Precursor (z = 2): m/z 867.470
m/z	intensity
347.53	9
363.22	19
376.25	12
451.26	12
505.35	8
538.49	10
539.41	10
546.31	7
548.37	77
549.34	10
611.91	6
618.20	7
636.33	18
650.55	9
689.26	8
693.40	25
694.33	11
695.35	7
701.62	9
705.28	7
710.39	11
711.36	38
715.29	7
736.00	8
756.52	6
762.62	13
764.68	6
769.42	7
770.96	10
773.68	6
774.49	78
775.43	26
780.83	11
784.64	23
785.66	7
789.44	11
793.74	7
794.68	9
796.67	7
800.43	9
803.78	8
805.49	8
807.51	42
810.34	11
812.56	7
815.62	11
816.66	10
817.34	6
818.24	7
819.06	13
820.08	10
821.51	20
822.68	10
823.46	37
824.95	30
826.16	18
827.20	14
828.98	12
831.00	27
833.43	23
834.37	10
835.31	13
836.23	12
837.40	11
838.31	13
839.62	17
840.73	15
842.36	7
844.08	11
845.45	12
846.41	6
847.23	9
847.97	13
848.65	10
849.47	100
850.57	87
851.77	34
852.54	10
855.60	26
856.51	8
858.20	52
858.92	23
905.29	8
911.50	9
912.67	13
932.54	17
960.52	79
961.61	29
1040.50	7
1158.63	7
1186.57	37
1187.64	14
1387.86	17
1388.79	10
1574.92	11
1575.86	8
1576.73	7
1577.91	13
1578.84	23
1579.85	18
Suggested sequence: [TMTpro]-SSSGAEHPEPK[TMTpro] (0.95)
Mods: a TMTpro tag on the N-terminus and a TMTpro tag on K11 | Theoretical neutral mass: 1732.9241 Da | Explained intensity: 29% | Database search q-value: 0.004 | Protein match: Ras-associated and pleckstrin homology domains-containing protein 1 (RAPH1, Q70E73) | Organism: Homo sapiens
Ion assignments:
y2	548.37
y4	774.49
y5	911.50
b6	823.46
b7	960.52
b9	1186.57
y4-H2O	756.52
b6-H2O	805.49
a7	932.54
a9	1158.63
a2 or y1	451.26
precursor-H2O^2	858.20
y2+i	549.34
y4+i	775.43
b7+i	961.61
b9+i	1187.64

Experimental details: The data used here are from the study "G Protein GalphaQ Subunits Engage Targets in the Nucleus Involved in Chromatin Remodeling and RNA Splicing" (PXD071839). The biological source of the sample is Homo sapiens. Digestion enzyme: trypsin. Which instrument and fragmentation? Orbitrap Fusion and CID. The fragment scans are low resolution (about ±0.5 m/z).